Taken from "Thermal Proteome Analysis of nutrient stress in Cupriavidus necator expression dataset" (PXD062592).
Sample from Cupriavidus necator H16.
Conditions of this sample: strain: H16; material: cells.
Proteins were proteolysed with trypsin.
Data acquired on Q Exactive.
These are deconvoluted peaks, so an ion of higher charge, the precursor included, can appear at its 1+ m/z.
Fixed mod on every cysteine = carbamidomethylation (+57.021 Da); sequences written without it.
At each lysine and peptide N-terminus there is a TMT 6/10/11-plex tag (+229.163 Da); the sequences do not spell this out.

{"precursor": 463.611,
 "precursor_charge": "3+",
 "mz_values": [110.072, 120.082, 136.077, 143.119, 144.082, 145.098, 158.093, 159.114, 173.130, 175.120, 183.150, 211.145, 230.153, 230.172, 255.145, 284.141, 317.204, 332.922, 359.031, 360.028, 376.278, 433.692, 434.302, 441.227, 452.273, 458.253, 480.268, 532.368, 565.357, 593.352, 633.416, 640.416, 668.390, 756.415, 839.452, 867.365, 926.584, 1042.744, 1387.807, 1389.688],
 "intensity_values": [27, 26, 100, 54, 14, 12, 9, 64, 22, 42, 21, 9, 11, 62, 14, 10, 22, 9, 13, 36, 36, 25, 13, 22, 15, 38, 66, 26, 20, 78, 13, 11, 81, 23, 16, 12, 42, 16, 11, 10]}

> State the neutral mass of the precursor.
1387.811 Da. Working: subtract the proton mass 1.00728 from the m/z, then multiply by 3.

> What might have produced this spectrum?
SYLYTVGK
Probability: 0.99

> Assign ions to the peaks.
Imm-Y 136.077
intact tag 230.172
b1 317.204
y1 376.278
a2 452.273
b2 480.268
y3 532.368
a3 565.357
b3 593.352
y4 633.416
b4 756.415
b5-H2O 839.452

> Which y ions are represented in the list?
y1, y3 and y4.

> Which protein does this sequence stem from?
Isovaleryl-CoA dehydrogenase, mitochondrial (ivd1, Q0KFA2), residues 303 to 310; the same sequence is also encoded elsewhere (other genes: 1).